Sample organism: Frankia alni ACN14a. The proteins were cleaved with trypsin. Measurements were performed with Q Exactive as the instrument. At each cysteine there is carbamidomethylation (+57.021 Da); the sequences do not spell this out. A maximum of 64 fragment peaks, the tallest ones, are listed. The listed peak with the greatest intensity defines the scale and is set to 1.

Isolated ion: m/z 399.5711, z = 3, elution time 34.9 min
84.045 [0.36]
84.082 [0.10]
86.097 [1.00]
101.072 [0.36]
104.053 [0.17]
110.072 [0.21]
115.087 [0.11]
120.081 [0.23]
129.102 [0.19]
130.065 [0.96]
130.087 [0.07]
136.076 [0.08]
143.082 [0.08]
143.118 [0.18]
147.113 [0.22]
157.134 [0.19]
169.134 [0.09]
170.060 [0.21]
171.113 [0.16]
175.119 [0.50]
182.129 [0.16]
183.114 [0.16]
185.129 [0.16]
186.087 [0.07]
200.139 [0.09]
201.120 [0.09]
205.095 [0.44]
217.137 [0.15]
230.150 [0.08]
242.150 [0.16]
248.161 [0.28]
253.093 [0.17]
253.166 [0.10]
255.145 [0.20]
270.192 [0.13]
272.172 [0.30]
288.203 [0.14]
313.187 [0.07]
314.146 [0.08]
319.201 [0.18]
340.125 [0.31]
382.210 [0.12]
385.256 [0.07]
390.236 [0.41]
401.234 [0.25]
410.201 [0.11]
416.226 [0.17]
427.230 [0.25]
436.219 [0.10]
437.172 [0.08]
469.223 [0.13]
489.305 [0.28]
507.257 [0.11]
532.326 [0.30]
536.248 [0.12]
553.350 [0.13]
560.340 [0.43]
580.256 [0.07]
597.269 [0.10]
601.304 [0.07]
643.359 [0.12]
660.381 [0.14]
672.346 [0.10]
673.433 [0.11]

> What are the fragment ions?
- y1 +K, 147.113
- y2 +T, 248.161
- y3 +A, 319.201
- y4 +A, 390.236
- y5 +V, 489.305
- y6 +A, 560.340
- b2 +IA, 185.129
- b5 +ANG, 427.230
- y1-H2O, 129.102
- y1-NH3, 130.087
- y2-H2O, 230.150
- b5-NH3, 410.201
- b6-NH3, 507.257
- a2, 157.134
- int AVA, 242.150
- int AVAA, 313.187
- int AANG, 314.146
- int NGPL, 382.210
- imm(K-NH3), 84.082
- imm(L/I), 86.097

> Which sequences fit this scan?
#1 IAANGPLAVAATK: 0.99

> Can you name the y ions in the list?
y1, y2, y3, y4, y5 and y6.